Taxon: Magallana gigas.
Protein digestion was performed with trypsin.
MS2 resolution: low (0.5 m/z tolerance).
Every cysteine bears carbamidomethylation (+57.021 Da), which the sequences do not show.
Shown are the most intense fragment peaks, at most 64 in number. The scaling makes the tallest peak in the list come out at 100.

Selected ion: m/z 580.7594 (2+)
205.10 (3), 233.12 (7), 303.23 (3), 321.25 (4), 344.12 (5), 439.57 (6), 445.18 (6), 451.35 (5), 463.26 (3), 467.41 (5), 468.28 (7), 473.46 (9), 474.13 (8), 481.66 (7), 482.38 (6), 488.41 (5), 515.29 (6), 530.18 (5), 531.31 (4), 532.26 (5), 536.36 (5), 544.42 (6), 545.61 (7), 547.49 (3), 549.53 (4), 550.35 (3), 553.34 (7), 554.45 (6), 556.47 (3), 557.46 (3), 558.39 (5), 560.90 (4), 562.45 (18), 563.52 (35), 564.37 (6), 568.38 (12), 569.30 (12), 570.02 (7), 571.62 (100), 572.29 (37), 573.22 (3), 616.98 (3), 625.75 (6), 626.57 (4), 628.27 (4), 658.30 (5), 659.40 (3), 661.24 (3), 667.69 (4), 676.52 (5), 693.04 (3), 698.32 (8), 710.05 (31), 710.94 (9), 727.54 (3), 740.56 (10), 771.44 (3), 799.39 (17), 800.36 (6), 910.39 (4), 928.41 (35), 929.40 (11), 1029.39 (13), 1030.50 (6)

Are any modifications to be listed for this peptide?
None.

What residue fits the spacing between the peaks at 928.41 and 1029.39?
Delta = 100.98; match: threonine (T) (residue mass 101.05).

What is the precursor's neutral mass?
Take the m/z, subtract 1.00728, multiply what remains by 2, and you get 1159.504 Da.

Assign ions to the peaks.
321.25 y3+ +SSK, 468.28 y4+ +F, 569.30 y5+ +T, 698.32 y6+ +E, 799.39 y7+ +T, 928.41 y8+ +E, 1029.39 y9+ +T, 515.29 y9++, 233.12 b2+ +MT, 463.26 b4+ +ET, 303.23 y3-H2O+, 344.12 b3-H2O+, 445.18 b4-H2O+, 205.10 a2+, 571.62 parent-H2O++, 800.36 y7+ isotope, 929.40 y8+ isotope, 1030.50 y9+ isotope

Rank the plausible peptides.
MTETETFSSK
Estimated probability: 99%

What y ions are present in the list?
y3, y4, y5, y6, y7, y8 and y9.

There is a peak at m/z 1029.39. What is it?
m/z: 1029.39 | Ion: y9+ | Description: the last 9 residues (TETETFSSK), charge 1+